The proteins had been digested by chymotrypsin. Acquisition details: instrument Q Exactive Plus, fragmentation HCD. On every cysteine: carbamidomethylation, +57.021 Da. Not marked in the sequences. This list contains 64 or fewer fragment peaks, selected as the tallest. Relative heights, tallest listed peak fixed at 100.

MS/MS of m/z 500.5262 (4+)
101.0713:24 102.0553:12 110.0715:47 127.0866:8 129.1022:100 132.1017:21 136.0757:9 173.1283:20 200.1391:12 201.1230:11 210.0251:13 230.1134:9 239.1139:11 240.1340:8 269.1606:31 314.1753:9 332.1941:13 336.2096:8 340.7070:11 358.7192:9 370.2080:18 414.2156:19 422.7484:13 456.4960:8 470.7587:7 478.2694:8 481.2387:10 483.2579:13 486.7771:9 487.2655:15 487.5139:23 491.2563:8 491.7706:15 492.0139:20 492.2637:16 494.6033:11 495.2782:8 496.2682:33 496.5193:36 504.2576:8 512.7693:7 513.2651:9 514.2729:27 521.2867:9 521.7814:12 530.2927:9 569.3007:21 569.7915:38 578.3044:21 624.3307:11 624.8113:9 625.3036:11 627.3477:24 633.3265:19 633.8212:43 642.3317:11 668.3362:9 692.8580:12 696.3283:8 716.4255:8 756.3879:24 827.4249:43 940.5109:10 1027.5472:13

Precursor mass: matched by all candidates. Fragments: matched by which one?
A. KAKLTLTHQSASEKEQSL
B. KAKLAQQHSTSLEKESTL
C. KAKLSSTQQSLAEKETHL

C
Count of matched b and y ions: 3 for A, 4 for B and 23 for C.

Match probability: 99%
Assignments: imm. H at 110.0715; y7 at 827.4249; y11-NH3 2+ at 633.8212; y10-NH3 2+ at 569.7915; parent-NH3 4+ iso1 at 496.5193; parent-NH3 4+ at 496.2682; y2 at 269.1606; y9 2+ at 514.2729; imm. Q at 101.0713; y6 at 756.3879; y5 at 627.3477; y10 2+ at 578.3044; y10-H2O 2+ at 569.3007; y1 at 132.1017; int. LS-CO at 173.1283; y11-H2O 2+ at 633.3265; y7 2+ at 414.2156; y3 at 370.2080; y9 at 1027.5472; b8 2+ at 422.7484; b10-NH3 2+ at 521.7814; b2 at 200.1391; imm. E at 102.0553; y12 2+ at 692.8580; int. LS at 201.1230; int. TH at 239.1139; y17 3+ at 624.3307; y11 2+ at 642.3317; y8 at 940.5109; y4-H2O at 481.2387; int. TQ at 230.1134; b10-H2O 2+ at 521.2867; y5 2+ at 314.1753; b9 2+ at 486.7771; b10 2+ at 530.2927; b7 2+ at 358.7192; b7 at 716.4255; y13 3+ at 491.2563; b9-NH3 2+ at 478.2694; y8 2+ at 470.7587